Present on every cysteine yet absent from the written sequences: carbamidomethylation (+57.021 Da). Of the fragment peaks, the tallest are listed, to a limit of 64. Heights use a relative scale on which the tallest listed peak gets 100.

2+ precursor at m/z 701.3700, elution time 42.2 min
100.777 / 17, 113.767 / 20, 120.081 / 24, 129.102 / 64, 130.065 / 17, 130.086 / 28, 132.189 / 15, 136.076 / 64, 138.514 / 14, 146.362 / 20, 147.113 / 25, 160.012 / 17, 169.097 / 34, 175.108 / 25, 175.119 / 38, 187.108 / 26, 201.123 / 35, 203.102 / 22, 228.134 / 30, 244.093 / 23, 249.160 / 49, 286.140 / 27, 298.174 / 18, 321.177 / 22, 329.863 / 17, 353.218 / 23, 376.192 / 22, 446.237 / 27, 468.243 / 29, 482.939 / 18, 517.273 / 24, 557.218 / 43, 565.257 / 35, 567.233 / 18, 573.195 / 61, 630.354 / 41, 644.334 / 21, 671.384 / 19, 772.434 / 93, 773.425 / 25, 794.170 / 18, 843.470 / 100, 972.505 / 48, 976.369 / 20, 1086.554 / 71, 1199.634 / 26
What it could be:
  TTLNEAAALAAAER - secure, 99%
Modified residues: none | Chemical formula: C58H100N18O22 | Intensity explained: 36% | Cleavages seen: 9 of 13 | Protein: Conserved protein (Rv1875, O07754) | Position in protein: 2-15 | Protein's organism: Mycobacterium tuberculosis
Fragment assignments: a2 at 175.108 | y1 at 175.119 | b2 at 203.102 | b3-H2O at 298.174 | y4 at 446.237 | y5 at 517.273 | y6 at 630.354 | y8 at 772.434 | y9 at 843.470 | y10 at 972.505 | y11 at 1086.554 | y12 at 1199.634

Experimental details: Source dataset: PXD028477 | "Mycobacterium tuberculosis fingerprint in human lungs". The study covers Homo sapiens and Mycobacterium tuberculosis H37Rv. Conditions of this sample: material: exhaled breath condensate; extract: total protein, trypsin digest. For digestion, trypsin was used. Data acquired on Q Exactive HF-X.